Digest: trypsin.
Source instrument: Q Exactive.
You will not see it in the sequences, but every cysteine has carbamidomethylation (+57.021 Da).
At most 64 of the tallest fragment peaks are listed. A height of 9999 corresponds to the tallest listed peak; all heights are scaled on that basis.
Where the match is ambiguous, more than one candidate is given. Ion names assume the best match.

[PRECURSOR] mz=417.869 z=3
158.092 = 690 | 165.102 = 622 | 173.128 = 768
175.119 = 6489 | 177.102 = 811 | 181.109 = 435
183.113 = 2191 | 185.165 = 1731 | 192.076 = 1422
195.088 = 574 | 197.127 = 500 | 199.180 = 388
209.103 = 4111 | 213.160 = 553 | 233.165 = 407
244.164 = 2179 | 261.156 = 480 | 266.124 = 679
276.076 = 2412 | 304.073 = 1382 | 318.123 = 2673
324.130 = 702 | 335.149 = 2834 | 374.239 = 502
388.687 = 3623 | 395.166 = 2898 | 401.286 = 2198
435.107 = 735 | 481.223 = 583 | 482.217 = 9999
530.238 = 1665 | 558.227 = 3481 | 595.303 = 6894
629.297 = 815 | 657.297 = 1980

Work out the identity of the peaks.
175.119 = y1+, 335.149 = y2+, 482.217 = y3+, 595.303 = y4+, 209.103 = b2+, 266.124 = b3+, 395.166 = b4+, 558.227 = b5+, 657.297 = b6+, 158.092 = y1-NH3+, 318.123 = y2-NH3+, 530.238 = b9-H2O++, 181.109 = a2+, 185.165 = int VL-CO, 195.088 = int HG, 213.160 = int VL, 324.130 = int HGE

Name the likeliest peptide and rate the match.
1. AHGEYVLFCR, probability 99%